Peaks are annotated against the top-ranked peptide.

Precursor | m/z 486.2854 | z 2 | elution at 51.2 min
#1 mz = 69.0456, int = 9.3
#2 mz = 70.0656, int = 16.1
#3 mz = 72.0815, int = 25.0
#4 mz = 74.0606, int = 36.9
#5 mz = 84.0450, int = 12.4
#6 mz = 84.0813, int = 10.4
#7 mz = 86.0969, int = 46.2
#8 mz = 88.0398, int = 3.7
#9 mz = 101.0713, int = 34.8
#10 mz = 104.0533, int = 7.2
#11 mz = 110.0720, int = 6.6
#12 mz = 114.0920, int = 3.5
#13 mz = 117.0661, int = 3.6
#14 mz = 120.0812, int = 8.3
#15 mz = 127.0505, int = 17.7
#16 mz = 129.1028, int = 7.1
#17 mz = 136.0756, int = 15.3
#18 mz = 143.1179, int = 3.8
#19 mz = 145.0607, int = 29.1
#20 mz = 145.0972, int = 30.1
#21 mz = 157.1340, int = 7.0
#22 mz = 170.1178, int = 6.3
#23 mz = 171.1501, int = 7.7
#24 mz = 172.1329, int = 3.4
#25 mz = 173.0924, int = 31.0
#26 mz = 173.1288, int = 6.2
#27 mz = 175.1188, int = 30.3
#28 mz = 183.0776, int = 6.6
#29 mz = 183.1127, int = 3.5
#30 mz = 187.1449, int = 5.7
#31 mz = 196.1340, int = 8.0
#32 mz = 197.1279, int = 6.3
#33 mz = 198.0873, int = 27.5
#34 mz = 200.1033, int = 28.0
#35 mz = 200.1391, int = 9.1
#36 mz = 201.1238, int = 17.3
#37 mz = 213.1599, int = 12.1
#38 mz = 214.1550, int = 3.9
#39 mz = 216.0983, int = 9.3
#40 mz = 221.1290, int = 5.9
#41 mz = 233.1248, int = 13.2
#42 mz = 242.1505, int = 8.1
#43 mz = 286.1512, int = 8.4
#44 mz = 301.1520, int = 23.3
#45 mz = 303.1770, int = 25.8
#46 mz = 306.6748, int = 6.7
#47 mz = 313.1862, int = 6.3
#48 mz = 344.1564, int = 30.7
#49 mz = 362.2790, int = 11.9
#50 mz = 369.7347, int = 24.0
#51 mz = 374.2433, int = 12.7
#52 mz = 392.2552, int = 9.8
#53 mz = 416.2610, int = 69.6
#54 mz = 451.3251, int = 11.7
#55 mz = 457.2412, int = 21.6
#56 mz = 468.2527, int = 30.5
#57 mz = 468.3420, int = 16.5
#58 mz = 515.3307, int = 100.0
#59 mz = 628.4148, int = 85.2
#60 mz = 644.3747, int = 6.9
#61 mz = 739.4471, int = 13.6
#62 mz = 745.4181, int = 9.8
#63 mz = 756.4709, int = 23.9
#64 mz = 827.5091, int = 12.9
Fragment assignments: 72.0815 [imm. V]; 74.0606 [imm. T]; 84.0450 [imm. Q-17]; 86.0969 [imm. L/I]; 101.0713 [imm. Q]; 117.0661 [a1]; 145.0607 [b1]; 175.1188 [y1]; 198.0873 [b2-18]; 200.1033 [internal-AQ]; 213.1599 [internal-LV]; 214.1550 [internal-QL-28]; 216.0983 [b2]; 242.1505 [internal-QL]; 286.1512 [y2-17]; 303.1770 [y2]; 313.1862 [internal-AQL]; 344.1564 [b3]; 416.2610 [y3]; 457.2412 [b4]; 515.3307 [y4]; 628.4148 [y5]; 739.4471 [y6-17]; 756.4709 [y6]; 827.5091 [y7]
Putative peptide: [Carbamyl]-TAQLVLQR, secure
PTMs: carbamylation on the N-terminus
Elemental formula: C41H74N14O13
Monoisotopic mass: 970.5560 Da
Taxon: Homo sapiens
Measured neutral mass: 970.556 Da
Residues whose order the peaks leave open: none

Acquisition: The material is from Homo sapiens. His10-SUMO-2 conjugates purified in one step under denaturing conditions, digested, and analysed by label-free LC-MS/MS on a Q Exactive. The sample: strain: U2OS; treatment: hydroxyurea; time: 24 h; extract: His10-SUMO-2 conjugate purification (denaturing). Enzymatic digestion was performed using trypsin. Peptide fragmentation: HCD.